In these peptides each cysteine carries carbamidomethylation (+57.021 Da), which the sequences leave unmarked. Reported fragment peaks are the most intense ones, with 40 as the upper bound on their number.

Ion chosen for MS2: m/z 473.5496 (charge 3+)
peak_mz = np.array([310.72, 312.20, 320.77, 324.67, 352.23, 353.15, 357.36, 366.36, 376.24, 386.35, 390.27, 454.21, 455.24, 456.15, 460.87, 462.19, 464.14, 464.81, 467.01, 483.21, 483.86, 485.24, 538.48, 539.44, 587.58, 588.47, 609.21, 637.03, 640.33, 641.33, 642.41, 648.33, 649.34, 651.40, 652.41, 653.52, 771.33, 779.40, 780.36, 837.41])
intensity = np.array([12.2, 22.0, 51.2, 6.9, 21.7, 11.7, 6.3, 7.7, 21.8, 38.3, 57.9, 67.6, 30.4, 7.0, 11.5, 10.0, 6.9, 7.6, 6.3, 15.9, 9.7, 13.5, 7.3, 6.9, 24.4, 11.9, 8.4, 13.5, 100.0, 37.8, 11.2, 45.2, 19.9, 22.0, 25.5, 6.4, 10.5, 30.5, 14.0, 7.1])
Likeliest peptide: KPMGAYMWFCK
Chance of being right: 0.99
Formula: C66H95N15O14S3 | Calculated monoisotopic mass: 1417.6345 Da | Error: -5.3 ppm | Backbone bonds with an ion: 6 of 10 | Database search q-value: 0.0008 | From protein: HMG box domain-containing protein (CHLRE_11g480950v5, A0A2K3D8P5) | Residues: 81-91 | Organism: Chlamydomonas reinhardtii | Observed mass: 1417.627 Da
Peak identities: 320.77 y_4++ | 324.67 b_6++ | 357.36 b_3+ | 386.35 y_5++ | 390.27 b_7++ | 454.21 y_3+ | 483.21 b_8++ | 485.24 b_5+ | 637.03 b_10++ | 640.33 y_4+ | 641.33 y_4+ isotope | 648.33 b_6+ | 649.34 b_6+ isotope | 771.33 y_5+ | 779.40 b_7+ | 780.36 b_7+ isotope

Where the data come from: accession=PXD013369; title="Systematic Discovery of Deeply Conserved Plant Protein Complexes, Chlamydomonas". The sample material stems from Chlamydomonas reinhardtii. Sample conditions: run type: fraction series; strain: UTEX 2337 (cell wall-less); material: whole cells; extract: nuclear extract (CelLytic PN kit); method: size exclusion fractionation (BioSep-SEC-s4000), Orbitrap Fusion; fraction: 34. Proteolytic enzyme: trypsin. The fragment scans are low resolution (about ±0.5 m/z).